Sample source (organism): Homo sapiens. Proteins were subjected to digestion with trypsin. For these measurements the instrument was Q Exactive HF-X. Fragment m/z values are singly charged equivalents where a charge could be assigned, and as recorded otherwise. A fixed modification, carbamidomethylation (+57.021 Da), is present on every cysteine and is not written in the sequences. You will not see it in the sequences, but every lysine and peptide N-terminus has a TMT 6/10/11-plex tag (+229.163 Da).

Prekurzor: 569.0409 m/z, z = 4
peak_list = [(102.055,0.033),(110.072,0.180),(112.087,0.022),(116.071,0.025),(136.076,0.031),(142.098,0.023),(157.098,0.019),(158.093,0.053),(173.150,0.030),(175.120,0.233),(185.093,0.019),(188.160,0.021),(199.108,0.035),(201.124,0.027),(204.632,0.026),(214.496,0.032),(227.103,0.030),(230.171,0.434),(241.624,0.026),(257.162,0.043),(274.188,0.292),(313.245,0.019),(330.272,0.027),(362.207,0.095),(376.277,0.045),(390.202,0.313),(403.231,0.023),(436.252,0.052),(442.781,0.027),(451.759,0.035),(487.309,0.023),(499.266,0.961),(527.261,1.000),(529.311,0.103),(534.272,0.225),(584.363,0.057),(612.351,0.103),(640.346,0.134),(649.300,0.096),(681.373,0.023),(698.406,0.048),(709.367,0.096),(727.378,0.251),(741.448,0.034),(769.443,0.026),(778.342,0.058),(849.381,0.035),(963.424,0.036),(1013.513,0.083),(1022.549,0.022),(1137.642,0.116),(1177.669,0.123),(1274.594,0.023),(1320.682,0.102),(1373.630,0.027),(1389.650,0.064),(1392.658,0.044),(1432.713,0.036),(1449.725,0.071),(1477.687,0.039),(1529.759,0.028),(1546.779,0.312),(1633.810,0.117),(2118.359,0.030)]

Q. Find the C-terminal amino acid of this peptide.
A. Arginine, written R.

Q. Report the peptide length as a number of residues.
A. Residue count: 15.

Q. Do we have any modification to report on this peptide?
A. None to report.

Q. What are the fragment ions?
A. 102.055 (immonium E), 110.072 (immonium H), 112.087 (immonium R-NH3), 157.098 (int SP-CO), 158.093 (y1-NH3), 175.120 (y1), 185.093 (int SP), 199.108 (int PE-CO), 201.124 (int LS), 227.103 (int PE), 230.171 (cleaved tag), 257.162 (y2-NH3), 274.188 (y2), 362.207 (a1), 390.202 (b1), 403.231 (y3), 487.309 (int EK), 527.261 (b2), 534.272 (y4), 584.363 (int PEK), 612.351 (a3), 640.346 (b3), 649.300 (y5), 698.406 (int PEKN), 709.367 (b4-H2O), 727.378 (b4), 769.443 (int PEKNA), 778.342 (y6), 849.381 (y7), 963.424 (y8), 1320.682 (y9), 1449.725 (y10), 1529.759 (y11-NH3), 1546.779 (y11), 1633.810 (y12)

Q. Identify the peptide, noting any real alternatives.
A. CHLSPEKNAEDMEVR (prob. 99%)

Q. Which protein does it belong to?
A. Butyrophilin subfamily 2 member A1 (BTN2A1, Q7KYR7), residues 51 to 65; number of other genes with the same peptide: 1.

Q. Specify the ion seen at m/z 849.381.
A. The peak at m/z 849.381 is y7: the last 7 residues (AEDMEVR), charge 1+.

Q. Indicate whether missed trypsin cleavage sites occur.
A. The peptide has 1, after K7.

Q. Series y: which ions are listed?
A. y1, y2, y3, y4, y5, y6, y7, y8, y9, y10, y11 and y12.